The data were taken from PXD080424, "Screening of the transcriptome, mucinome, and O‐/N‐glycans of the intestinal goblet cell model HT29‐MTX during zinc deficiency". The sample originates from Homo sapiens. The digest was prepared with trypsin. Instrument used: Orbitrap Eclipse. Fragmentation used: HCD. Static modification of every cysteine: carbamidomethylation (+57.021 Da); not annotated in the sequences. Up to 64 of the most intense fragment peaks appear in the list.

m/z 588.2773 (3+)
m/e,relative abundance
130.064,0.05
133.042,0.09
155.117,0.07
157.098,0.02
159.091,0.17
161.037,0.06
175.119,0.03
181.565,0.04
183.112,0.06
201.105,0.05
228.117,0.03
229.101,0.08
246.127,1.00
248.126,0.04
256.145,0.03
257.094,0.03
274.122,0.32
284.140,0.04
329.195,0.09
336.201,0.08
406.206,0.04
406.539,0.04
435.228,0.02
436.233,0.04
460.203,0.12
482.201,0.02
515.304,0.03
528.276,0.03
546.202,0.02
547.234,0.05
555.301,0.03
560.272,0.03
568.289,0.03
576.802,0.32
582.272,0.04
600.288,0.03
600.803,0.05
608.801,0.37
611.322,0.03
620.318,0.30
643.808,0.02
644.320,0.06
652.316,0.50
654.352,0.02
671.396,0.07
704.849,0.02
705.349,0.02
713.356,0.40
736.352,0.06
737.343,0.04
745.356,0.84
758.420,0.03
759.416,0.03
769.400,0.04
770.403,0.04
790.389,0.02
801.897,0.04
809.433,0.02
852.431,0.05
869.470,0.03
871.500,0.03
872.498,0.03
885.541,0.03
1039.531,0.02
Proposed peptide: CLWSPWM(ox)DVSRPGR
P(correct): 98%
Modifications: oxidation on M7
Theoretical neutral mass: 1761.8079 Da
Precursor mass error: +1.2 ppm
Bond coverage: 8 of 13
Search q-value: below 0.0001
Protein: Mucin-5AC (MUC5AC, P98088)
Protein's organism: Homo sapiens
Neutral mass: 1761.810 Da
Ions assigned: a1+ at 133.042, W immonium at 159.091, y1+ at 175.119, a2+ at 246.127, int(PW-CO) at 256.145, b2+ at 274.122, int(PW) at 284.140, y3+ at 329.195, y6++ at 336.201, b3+ at 460.203, y9-CH4SO++ at 528.276, int(PWM(ox)D) at 546.202, b4+ at 547.234, y5-NH3+ at 555.301, y9++ at 560.272, y10-CH4SO++ at 576.802, parent-H2O+++ at 582.272, y10-NH3++ at 600.288, y10++ at 608.801, y11-CH4SO++ at 620.318, y11-NH3++ at 643.808, y11++ at 652.316, y6+ at 671.396, y12-CH4SO++ at 713.356, y12-H2O++ at 736.352, y12++ at 745.356, y7-NH3+ at 769.400, y13++ at 801.897
Likely also present: HQGLPQEVLNENLLR, 3+, precursor 587.32. Ions: b4+ at 436.233, y6+ at 758.420, b7+ at 790.389, y7+ at 871.500